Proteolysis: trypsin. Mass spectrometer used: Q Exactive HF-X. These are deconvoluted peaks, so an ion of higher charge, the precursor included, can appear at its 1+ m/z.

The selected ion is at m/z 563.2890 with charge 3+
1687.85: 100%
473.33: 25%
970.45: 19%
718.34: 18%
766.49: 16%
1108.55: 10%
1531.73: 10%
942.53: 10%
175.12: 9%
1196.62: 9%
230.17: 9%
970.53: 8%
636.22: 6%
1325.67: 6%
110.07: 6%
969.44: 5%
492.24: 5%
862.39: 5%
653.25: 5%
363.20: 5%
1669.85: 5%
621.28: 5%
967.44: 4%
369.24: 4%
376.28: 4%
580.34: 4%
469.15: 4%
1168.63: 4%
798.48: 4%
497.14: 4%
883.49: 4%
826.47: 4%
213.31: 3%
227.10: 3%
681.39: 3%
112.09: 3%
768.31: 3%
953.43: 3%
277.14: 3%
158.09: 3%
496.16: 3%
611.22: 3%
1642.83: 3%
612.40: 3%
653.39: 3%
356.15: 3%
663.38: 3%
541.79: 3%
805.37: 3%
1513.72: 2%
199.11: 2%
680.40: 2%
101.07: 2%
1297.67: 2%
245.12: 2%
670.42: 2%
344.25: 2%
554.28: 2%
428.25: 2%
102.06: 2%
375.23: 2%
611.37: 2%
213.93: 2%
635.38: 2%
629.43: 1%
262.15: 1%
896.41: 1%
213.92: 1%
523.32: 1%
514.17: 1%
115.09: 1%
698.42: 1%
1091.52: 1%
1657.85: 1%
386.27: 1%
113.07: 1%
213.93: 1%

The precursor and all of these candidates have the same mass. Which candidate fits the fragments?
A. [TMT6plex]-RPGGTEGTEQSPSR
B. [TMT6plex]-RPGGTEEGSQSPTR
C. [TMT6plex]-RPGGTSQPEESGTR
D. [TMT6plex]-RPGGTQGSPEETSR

Which one? D, [TMT6plex]-RPGGTQGSPEETSR. How many b and y ions match? 6 for A, 5 for B, 5 for C and 15 for D.

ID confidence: 99%
Ion assignments: 175.12: y1 | 262.15: y2 | 363.20: y3 | 492.24: y4 | 621.28: y5 | 718.34: y6 | 805.37: y7 | 862.39: y8 | 386.27: b1 | 698.42: b5 | 826.47: b6 | 883.49: b7 | 970.53: b8 | 1196.62: b10 | 1325.67: b11 | 158.09: y1-17 | 245.12: y2-17 | 523.32: b3-17 | 580.34: b4-17 | 680.40: b5-18 | 681.39: b5-17 | 670.42: a5 | 798.48: a6 | 942.53: a8 | 1168.63: a10 | 1297.67: a11 | 1687.85: prec | 356.15: PEE internal | 101.07: imm Q | 102.06: imm E | 112.09: imm R-17 | 230.17: cleaved tag